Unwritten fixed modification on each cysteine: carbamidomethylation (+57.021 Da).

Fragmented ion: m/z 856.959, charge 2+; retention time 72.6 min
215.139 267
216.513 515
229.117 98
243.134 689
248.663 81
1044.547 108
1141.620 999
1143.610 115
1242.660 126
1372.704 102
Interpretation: IEVETPNEATIVIER - 60%
Measured neutral mass: 1711.903 Da
Annotation: 215.139 a2 | 229.117 internal EV | 243.134 b2 | 1141.620 y10 | 1242.660 y11

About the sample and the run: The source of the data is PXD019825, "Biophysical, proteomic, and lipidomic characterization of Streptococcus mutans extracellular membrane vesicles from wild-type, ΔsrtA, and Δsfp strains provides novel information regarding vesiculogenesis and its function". Species: Streptococcus mutans serotype C. Sample details: material: cytoplasmic membrane; medium: Terleckyj defined medium; genotype: srtA deletion. The digest was prepared with trypsin. The mass spectrometer used for acquisition was Q Exactive HF.